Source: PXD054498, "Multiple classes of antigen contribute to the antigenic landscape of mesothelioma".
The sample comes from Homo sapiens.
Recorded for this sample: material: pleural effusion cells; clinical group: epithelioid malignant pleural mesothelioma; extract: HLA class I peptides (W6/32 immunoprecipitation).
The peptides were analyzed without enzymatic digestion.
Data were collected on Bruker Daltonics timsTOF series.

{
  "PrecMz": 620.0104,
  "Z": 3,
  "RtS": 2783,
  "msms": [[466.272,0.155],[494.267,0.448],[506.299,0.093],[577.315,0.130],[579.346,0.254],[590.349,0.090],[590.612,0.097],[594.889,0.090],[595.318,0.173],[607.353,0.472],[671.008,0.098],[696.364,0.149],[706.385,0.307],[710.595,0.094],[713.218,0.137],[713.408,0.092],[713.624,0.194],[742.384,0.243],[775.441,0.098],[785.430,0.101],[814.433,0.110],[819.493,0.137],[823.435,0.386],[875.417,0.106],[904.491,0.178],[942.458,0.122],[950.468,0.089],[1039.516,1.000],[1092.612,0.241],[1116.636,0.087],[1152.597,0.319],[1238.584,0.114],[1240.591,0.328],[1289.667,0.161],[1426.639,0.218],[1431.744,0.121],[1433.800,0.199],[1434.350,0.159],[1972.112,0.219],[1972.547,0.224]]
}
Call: LVTLAAHLPAEFTPAVHA (99%)
Modified residues: none
Molecular formula: C87H136N22O23
Calculated monoisotopic mass: 1857.0149 Da
Explained intensity: 41%
Cleavages seen: 9 of 17
Protein's organism: Homo sapiens
Precursor neutral mass: 1857.009 Da
Fragment matches:
| m/z | ion |
|---|---|
| 1039.516 | y10 |
| 494.267 | y5 |
| 823.435 | y16²⁺ |
| 1152.597 | y11 |
| 742.384 | y7 |
| 595.318 | y6 |
| 1289.667 | y12 |
| 577.315 | y6-H2O |
| 942.458 | y9 |
| 1431.744 | y14 |
| 814.433 | y16-H2O²⁺ |
| 1116.636 | b11 |